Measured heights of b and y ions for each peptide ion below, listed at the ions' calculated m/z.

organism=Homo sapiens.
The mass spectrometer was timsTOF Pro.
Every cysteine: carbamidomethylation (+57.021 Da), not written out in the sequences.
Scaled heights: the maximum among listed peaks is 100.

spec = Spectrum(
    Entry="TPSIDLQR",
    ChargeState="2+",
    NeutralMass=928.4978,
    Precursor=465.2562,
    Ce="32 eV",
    data=[(731.4046, 100, "y_6"), (644.3726, 71, "y_5"), (416.2616, 37, "y_3"), (531.2885, 34, "y_4"), (828.4574, 26, "y_7"), (627.3348, 18, "b_6")]
)

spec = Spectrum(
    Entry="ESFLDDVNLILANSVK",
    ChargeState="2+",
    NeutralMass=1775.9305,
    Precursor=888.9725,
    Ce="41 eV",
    data=[(631.3774, 100, "y_6"), (592.2613, 43, "b_5"), (857.5455, 39, "y_8"), (744.4614, 36, "y_7"), (364.1503, 34, "b_3"), (477.2344, 32, "b_4"), (333.2133, 30, "y_3"), (1300.7107, 30, "y_12"), (920.3996, 29, "b_8"), (1185.6837, 29, "y_11"), (518.2933, 24, "y_5"), (806.3567, 24, "b_7"), (971.5884, 20, "y_9"), (447.2562, 18, "y_4"), (1413.7948, 12, "y_13"), (707.2883, 11, "b_6")]
)

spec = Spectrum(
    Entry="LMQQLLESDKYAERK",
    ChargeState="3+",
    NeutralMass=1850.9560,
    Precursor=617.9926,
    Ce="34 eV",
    data=[(503.2936, 100, "y_4"), (676.3644, 89, "y_11²⁺"), (397.7296, 85, "y_6²⁺"), (614.3331, 83, "b_5"), (501.2490, 67, "b_4"), (1125.5535, 63, "y_9"), (740.3937, 62, "y_12²⁺"), (498.7591, 61, "y_8²⁺"), (804.4230, 58, "y_13²⁺"), (794.4519, 48, "y_6"), (996.5109, 44, "y_8"), (666.3569, 41, "y_5")]
)

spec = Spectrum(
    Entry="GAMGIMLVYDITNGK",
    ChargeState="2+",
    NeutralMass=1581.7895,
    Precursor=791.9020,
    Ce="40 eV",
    data=[(647.3359, 100, "y_6"), (1051.4951, 78, "b_10"), (1153.5922, 66, "y_10"), (909.4677, 54, "y_8"), (1266.6763, 54, "y_11"), (430.2119, 46, "b_5"), (532.3090, 41, "y_5")]
)

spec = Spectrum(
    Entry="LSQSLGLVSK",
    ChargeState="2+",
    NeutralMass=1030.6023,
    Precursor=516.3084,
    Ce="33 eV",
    data=[(234.1448, 100, "y_2"), (446.2973, 44, "y_4"), (616.4028, 37, "y_6"), (503.3188, 24, "y_5"), (703.4349, 23, "y_7"), (918.5255, 13, "y_9"), (831.4935, 10, "y_8")]
)

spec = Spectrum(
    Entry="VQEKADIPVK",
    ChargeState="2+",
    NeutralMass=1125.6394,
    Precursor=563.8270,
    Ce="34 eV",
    data=[(456.3181, 100, "y_4"), (671.3359, 84, "b_6"), (899.5197, 80, "y_8"), (246.1812, 65, "y_2"), (343.2340, 52, "y_3"), (784.4199, 46, "b_7"), (770.4771, 41, "y_7")]
)

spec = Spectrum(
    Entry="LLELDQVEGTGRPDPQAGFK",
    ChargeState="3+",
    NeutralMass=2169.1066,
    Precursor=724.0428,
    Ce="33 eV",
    data=[(851.4132, 100, "y_16²⁺"), (615.8149, 95, "y_12²⁺"), (680.3362, 88, "y_13²⁺"), (729.8704, 75, "y_14²⁺"), (972.4765, 75, "y_18²⁺"), (1029.0186, 73, "y_19²⁺"), (356.2180, 66, "b_3"), (587.3042, 60, "y_11²⁺"), (793.8997, 60, "y_15²⁺"), (907.9552, 46, "y_17²⁺"), (647.3511, 31, "y_6"), (1173.6011, 6, "y_11")]
)

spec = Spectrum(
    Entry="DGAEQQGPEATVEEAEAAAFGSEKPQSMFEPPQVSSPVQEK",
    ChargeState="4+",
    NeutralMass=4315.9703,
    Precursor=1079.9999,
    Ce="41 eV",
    data=[(598.3195, 100, "y_11²⁺"), (1497.1589, 54, "b_29²⁺"), (501.1940, 48, "b_5"), (629.2526, 45, "b_6"), (686.2740, 40, "b_7"), (1561.6802, 37, "b_30²⁺"), (1232.0967, 36, "y_22²⁺"), (687.3672, 32, "y_6"), (1195.6317, 14, "y_11"), (1183.5226, 12, "b_12"), (1314.5885, 11, "b_26²⁺")]
)

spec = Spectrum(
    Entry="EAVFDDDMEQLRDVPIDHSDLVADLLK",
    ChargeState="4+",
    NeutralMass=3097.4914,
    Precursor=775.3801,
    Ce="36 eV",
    data=[(767.9274, 100, "y_14²⁺"), (555.8113, 96, "y_10²⁺"), (718.3932, 68, "y_13²⁺"), (1024.0627, 67, "y_18²⁺"), (300.1554, 55, "b_3"), (973.5565, 49, "y_9"), (658.4134, 45, "y_6"), (373.2809, 42, "y_3"), (832.3671, 42, "b_14²⁺"), (886.5244, 42, "y_8"), (1435.7792, 40, "y_13"), (1326.6447, 39, "y_23²⁺"), (771.4975, 29, "y_7"), (1063.4784, 24, "b_18²⁺")]
)

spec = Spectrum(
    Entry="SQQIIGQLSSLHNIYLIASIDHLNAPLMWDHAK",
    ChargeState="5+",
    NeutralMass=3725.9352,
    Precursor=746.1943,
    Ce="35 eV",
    data=[(656.3151, 100, "y_5"), (955.5208, 96, "b_9"), (841.9467, 77, "b_15²⁺"), (216.0979, 73, "b_2"), (909.9514, 70, "y_16²⁺"), (760.4150, 69, "b_14²⁺"), (344.1565, 69, "b_3"), (874.4329, 66, "y_15²⁺"), (457.2405, 65, "b_4"), (966.4935, 65, "y_17²⁺"), (703.8730, 65, "b_13²⁺"), (570.3246, 62, "b_5"), (830.9169, 58, "y_14²⁺"), (1023.0355, 58, "y_18²⁺"), (1432.7155, 55, "y_12"), (787.3556, 52, "y_6"), (499.2498, 46, "y_8²⁺"), (470.2358, 45, "y_4"), (900.4396, 42, "y_7"), (997.4924, 41, "y_8"), (755.4046, 40, "b_7"), (1182.5724, 36, "y_10")]
)